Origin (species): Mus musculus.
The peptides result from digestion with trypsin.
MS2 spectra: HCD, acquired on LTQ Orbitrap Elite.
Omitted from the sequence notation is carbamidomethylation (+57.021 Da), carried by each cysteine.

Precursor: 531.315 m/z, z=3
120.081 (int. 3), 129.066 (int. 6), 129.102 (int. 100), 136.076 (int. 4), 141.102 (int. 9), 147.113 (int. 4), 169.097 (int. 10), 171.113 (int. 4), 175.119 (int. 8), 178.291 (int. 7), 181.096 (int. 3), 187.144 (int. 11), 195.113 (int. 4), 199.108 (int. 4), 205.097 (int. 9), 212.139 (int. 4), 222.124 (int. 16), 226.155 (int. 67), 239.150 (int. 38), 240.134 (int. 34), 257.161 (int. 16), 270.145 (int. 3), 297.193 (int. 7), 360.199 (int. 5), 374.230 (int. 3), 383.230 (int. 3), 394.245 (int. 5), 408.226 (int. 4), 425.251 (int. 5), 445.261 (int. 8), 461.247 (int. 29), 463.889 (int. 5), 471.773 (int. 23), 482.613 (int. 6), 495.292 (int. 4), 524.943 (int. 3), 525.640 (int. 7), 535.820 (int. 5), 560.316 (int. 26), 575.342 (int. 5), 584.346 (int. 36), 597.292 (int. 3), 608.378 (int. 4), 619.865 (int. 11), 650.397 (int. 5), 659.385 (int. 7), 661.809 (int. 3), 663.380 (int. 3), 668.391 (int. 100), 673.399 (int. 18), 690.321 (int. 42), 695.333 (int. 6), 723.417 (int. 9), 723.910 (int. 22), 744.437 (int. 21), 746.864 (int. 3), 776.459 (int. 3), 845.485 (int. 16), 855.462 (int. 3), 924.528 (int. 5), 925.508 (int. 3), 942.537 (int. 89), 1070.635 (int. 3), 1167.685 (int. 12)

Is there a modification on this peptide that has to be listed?
No modification to report.

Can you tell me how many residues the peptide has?
15 amino acid residues.

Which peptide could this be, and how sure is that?
1. KQPAPKPTALVTQGR [99%]

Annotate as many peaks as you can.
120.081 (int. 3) b2-H2O++, 129.066 (int. 6) none, 129.102 (int. 100) none, 136.076 (int. 4) none, 141.102 (int. 9) none, 147.113 (int. 4) none, 169.097 (int. 10) b3-NH3++, 171.113 (int. 4) int. PT-CO, 175.119 (int. 8) y1, 178.291 (int. 7) none, 181.096 (int. 3) int. PT-H2O, 187.144 (int. 11) none, 195.113 (int. 4) none, 199.108 (int. 4) int. PT, 205.097 (int. 9) none, 212.139 (int. 4) none, 222.124 (int. 16) y4-H2O++, 226.155 (int. 67) int. PK, 239.150 (int. 38) b2-H2O, 240.134 (int. 34) b2-NH3, 257.161 (int. 16) b2, 270.145 (int. 3) int. PTA, 297.193 (int. 7) int. APK, 360.199 (int. 5) y3, 374.230 (int. 3) b7++, 383.230 (int. 3) int. PTAL, 394.245 (int. 5) int. PAPK, 408.226 (int. 4) b4-NH3, 425.251 (int. 5) b4, 445.261 (int. 8) none, 461.247 (int. 29) y4, 463.889 (int. 5) none, 471.773 (int. 23) y9++, 482.613 (int. 6) none, 495.292 (int. 4) int. PKPTA, 524.943 (int. 3) none, 525.640 (int. 7) precursor-NH3+++, 535.820 (int. 5) y10++, 560.316 (int. 26) y5, 575.342 (int. 5) y11-H2O++, 584.346 (int. 36) y11++, 597.292 (int. 3) none, 608.378 (int. 4) int. PKPTAL, 619.865 (int. 11) y12++, 650.397 (int. 5) b6, 659.385 (int. 7) y13-H2O++, 661.809 (int. 3) none, 663.380 (int. 3) none, 668.391 (int. 100) y13++, 673.399 (int. 18) y6, 690.321 (int. 42) none, 695.333 (int. 6) none, 723.417 (int. 9) y14-H2O++, 723.910 (int. 22) y14-NH3++, 744.437 (int. 21) y7, 746.864 (int. 3) none, 776.459 (int. 3) none, 845.485 (int. 16) y8, 855.462 (int. 3) none, 924.528 (int. 5) y9-H2O, 925.508 (int. 3) y9-NH3, 942.537 (int. 89) y9, 1070.635 (int. 3) y10, 1167.685 (int. 12) y11